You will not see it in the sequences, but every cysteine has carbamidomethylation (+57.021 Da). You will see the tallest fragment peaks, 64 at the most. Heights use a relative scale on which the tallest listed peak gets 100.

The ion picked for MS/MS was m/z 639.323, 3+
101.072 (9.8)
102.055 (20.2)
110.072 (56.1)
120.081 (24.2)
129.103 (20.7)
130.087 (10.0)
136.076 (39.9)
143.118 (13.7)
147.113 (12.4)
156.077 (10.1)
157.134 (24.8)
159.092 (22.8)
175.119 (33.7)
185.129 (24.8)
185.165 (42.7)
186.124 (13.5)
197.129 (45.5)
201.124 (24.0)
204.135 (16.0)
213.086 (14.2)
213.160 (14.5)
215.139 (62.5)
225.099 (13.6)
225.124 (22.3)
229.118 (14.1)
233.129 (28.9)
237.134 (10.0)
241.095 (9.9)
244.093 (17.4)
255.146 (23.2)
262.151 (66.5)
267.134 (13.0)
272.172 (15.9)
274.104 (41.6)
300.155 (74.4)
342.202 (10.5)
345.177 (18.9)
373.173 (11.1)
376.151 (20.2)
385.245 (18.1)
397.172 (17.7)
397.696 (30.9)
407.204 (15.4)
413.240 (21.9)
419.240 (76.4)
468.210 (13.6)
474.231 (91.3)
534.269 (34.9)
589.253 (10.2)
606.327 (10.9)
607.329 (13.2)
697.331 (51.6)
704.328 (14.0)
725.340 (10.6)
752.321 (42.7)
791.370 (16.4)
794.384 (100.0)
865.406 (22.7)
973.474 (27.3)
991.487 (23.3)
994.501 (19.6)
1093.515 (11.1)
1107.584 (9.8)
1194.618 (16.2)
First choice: ELDGAVHSISLPYDFPR, 0.99
Elemental formula: C87H130N22O27 | Bonds covered: 9 of 16 | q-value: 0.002 | Stretches of unproven order: E1-H7, S10-L11
Fragment matches:
mz,ion
102.055,a1
110.072,immonium H
120.081,immonium F
136.076,immonium Y
175.119,y1
201.124,internal SI
215.139,a2
225.099,internal HS
225.124,b2-H2O
229.118,internal LD
237.134,internal VH
244.093,internal DGA
255.146,y2-NH3
272.172,y2
376.151,internal PYD
397.172,b4-H2O
397.696,y6^2
419.240,y3
468.210,b5-H2O
534.269,y4
697.331,y5
791.370,b8-H2O
794.384,y6
991.487,b10-H2O
994.501,y8
1107.584,y9
1194.618,y10

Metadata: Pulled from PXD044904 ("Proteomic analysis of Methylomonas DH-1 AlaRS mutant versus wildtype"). The origin of the sample is Methylomonas sp. The sample: strain: DH-1; material: cells; medium: nitrate mineral salts medium with 20% methane. The proteins had been digested by trypsin. The mass spectrometer used was Q Exactive Plus, with HCD as the fragmentation method.